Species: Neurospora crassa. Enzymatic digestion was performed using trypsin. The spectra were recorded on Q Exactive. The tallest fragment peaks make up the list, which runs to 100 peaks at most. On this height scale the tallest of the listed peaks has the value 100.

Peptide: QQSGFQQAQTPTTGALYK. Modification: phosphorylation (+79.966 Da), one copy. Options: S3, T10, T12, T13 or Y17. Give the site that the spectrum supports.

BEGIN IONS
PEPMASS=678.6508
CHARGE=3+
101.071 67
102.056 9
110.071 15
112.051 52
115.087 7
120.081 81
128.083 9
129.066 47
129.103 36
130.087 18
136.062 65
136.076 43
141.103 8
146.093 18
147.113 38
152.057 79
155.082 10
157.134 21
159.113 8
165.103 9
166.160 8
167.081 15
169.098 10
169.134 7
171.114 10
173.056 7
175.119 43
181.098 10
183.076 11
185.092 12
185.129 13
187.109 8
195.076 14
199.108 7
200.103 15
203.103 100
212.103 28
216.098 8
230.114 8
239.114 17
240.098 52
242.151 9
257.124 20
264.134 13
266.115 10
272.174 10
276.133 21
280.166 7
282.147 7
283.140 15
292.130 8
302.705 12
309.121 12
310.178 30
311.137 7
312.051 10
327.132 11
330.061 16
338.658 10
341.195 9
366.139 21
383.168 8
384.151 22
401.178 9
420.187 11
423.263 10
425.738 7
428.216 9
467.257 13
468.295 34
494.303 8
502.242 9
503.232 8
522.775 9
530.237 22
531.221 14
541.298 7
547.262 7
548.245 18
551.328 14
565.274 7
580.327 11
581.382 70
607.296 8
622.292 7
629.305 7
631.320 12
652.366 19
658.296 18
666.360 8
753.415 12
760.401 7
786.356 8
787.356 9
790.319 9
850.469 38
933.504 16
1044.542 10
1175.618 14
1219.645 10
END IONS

site: T10 | peptide: QQSGFQQAQT(+79.97)PTTGALYK. With the modification on T10 there is a fit to y(8)++ at 425.738, y(7) at 753.415 and y(8) at 850.469; with it on T12 there is not. The evidence from y(6) at 652.366, y(7) at 753.415 and y(8) at 850.469 fits T10 and not T13. The signal assigned to b(4) at 401.178 and b(5) at 548.245 is compatible with T10 and not with S3.

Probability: 99%
Assignments: 101.07 [a(1)], 120.08 [immonium F], 129.10 [y(1)-H2O], 130.09 [y(1)-NH3], 136.08 [immonium Y], 147.11 [y(1)], 212.10 [internal-TGA-H2O], 230.11 [internal-TGA], 239.11 [b(2)-H2O], 240.10 [b(2)-NH3], 242.15 [internal-GAL], 257.12 [b(2)], 292.13 [internal-SGF], 310.18 [y(2)], 327.13 [b(3)-NH3], 383.17 [b(4)-H2O], 384.15 [b(4)-NH3], 401.18 [b(4)], 420.19 [internal-QSGF], 423.26 [y(3)], 425.74 [y(8)++], 428.22 [internal-PTTGA], 467.26 [y(9)-H3PO4++], 494.30 [y(4)], 530.24 [b(5)-H2O], 531.22 [b(5)-NH3], 541.30 [internal-PTTGAL], 548.25 [b(5)], 551.33 [y(5)], 652.37 [y(6)], 658.30 [b(6)-H2O], 753.42 [y(7)], 786.36 [b(7)-H2O], 850.47 [y(8)], 933.50 [y(9)-H3PO4]